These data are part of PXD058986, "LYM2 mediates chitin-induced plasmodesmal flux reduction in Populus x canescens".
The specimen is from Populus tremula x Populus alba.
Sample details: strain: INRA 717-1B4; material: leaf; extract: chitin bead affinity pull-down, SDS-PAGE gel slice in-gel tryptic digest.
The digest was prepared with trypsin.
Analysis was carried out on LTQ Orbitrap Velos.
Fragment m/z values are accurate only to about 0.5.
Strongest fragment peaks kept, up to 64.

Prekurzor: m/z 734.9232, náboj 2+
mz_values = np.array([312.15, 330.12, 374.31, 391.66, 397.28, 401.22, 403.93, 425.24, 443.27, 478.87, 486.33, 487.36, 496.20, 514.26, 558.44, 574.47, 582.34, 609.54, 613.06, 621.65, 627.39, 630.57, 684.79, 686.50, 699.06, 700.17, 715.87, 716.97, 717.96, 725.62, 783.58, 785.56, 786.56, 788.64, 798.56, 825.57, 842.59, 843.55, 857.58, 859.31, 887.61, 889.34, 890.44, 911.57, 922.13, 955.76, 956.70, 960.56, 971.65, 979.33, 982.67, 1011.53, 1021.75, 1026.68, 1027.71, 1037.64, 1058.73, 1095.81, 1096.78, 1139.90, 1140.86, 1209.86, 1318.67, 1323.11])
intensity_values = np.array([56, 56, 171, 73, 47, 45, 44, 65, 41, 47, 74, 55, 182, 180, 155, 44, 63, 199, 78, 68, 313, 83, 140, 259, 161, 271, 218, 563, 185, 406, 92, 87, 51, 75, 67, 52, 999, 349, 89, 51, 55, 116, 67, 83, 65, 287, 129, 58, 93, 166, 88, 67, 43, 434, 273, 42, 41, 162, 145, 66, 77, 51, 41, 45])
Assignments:
- y3 +NLK, 374.31
- y4 +L, 487.36
- y5 +A, 558.44
- y6 +Q, 686.50
- y7 +V, 785.56
- y8 +G, 842.59
- y9 +I, 955.76
- y10 +A, 1026.68
- y11 +I, 1139.90
- b3 +EEA, 330.12
- b4 +I, 443.27
- b5 +A, 514.26
- b6 +I, 627.39
- b8 +GV, 783.58
- b9 +Q, 911.57
- b10 +A, 982.67
- b11 +L, 1095.81
- b12 +N, 1209.86
- y8-NH3, 825.57
- b3-H2O, 312.15
- b4-H2O, 425.24
- b5-H2O, 496.20
- b6-H2O, 609.54
- a5, 486.33
- p-H2O++, 725.62
- y7 isotope, 786.56
- y8 isotope, 843.55
- y9 isotope, 956.70
- y10 isotope, 1027.71
Best candidate: EEAIAIGVQALNLK [almost certain]
Modifications: none; Chemical formula: C65H113N17O21; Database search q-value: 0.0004; Residues whose order the peaks leave open: E1-A3, L13-K14